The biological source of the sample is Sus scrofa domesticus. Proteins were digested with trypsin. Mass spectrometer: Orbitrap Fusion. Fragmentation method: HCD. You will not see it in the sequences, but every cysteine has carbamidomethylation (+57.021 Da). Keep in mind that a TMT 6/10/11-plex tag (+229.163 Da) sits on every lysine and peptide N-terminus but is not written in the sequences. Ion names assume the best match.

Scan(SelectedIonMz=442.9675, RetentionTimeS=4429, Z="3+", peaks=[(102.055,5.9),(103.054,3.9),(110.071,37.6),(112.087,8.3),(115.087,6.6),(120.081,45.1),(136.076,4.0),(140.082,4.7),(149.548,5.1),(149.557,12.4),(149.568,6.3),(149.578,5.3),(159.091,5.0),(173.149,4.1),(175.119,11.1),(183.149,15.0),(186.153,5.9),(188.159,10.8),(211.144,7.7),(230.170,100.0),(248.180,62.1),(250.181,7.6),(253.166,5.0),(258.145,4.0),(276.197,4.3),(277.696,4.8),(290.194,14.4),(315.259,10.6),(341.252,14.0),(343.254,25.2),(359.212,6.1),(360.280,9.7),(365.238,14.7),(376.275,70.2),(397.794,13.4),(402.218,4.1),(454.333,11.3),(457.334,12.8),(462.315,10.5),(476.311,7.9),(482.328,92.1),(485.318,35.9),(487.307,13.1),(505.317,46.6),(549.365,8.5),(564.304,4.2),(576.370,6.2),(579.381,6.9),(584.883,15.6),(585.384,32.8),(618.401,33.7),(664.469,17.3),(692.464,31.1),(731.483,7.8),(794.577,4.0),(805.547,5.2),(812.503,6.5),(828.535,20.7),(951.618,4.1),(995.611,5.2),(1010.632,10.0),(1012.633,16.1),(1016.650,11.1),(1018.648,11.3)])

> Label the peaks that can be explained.
y1 +K (376.275), y2 +E (505.317), y3 +L (618.401), y4 +L (731.483), y5 +P (828.535), b1 +L (343.254), b2^2 +R (250.181), b6 (951.618), b6^2 (476.311), y2-H2O (487.307), b2-NH3 (482.328), b3-NH3 (579.381), b3-NH3^2 (290.194), b4-NH3 (692.464), b5-NH3 (805.547), a1 (315.259), imm. E (102.055), imm. R-NH3 (112.087), cleaved tag (230.170)

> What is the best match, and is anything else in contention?
LRPLLEK
ID confidence: 99%

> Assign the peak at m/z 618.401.
m/z 618.401 is identified as y3, representing the last 3 residues (LEK), charge 1+.